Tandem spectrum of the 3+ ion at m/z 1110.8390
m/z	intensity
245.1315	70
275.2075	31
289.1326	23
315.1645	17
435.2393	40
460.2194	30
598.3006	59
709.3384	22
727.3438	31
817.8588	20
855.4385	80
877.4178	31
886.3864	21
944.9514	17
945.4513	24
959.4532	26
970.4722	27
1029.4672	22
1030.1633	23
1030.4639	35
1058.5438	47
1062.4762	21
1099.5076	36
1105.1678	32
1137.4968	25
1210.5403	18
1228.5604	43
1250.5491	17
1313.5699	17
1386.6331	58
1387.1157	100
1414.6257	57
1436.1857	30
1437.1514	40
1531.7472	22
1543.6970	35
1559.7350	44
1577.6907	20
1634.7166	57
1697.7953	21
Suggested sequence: LMSQVSNAARPWSMHGYWEEDKEYC[+57.0215]KK 0.99
PTMs: carbamidomethylation on C25 | Elemental formula: C146H216N40O44S3 | Precursor error: -3.1 ppm | Protein match: Alpha-2-macroglobulin (DPMN_107739, A0A9D4K7I7) | Residues: 752-778 | Organism: Dreissena polymorpha | Neutral mass: 3329.495 Da
Peak identities:
  245.13 b2
  275.21 y2
  289.13 int. C[+57.0215]K
  315.16 int. SQV
  435.24 y3
  460.22 b4
  598.30 y4
  709.34 y5-H2O
  727.34 y5
  817.86 y12 2+
  855.44 y6
  877.42 b16 2+
  886.39 y13 2+
  970.47 y7
  1029.47 y25 3+
  1058.54 b10
  1099.51 y8
  1105.17 precursor-NH3 3+
  1210.54 y9-H2O
  1228.56 y9
  1250.55 y19 2+
  1386.63 y22 2+
  1414.63 y10
  1531.75 a14
  1543.70 y25 2+
  1559.74 b14
  1577.69 y11
  1634.72 y12

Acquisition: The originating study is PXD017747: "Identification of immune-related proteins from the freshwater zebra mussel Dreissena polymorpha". Taxonomy: Dreissena polymorpha. Protein digestion was performed with trypsin. Acquired on Q Exactive HF.